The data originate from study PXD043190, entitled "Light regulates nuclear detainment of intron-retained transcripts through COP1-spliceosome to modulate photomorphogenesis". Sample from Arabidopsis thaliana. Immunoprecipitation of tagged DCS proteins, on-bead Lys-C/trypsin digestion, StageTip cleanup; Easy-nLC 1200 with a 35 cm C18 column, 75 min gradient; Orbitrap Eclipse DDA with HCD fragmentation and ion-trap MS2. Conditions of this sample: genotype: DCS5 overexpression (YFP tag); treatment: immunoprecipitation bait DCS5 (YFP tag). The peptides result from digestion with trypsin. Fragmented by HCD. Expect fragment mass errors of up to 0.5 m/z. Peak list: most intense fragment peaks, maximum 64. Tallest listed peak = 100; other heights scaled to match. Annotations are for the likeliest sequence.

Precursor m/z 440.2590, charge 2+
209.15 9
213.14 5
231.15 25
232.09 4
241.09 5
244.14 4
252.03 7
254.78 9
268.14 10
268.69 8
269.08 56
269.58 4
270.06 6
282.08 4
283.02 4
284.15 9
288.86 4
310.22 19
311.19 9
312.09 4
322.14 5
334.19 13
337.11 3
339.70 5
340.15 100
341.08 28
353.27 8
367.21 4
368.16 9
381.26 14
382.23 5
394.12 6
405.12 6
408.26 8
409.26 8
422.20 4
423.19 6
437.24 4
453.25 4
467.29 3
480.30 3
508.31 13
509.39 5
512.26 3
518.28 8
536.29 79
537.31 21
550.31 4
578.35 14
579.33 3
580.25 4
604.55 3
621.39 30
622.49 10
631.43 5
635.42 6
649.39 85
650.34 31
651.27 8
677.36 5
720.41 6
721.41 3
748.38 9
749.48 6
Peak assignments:
y2 +VL: 231.15
b2 +MH: 269.08
b3 +A: 340.15
b4 +P: 437.24
b5 +V: 536.29
b6 +L: 649.39
y2-H2O: 213.14
b3-H2O: 322.14
b5-H2O: 518.28
a2: 241.09
a7: 720.41
b7 or y7: 748.38
b5 M+1: 537.31
b6 M+1: 650.34
Candidate peptides:
* MHAPVLVL (prob. 98%)
Calculated monoisotopic mass: 878.5048 Da | Explained intensity: 54% | Cleavages seen: 5 of 7 | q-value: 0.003 | Cleavage: one end was not made by the enzyme | Residues the ladder does not order: M1-H2, V7-L8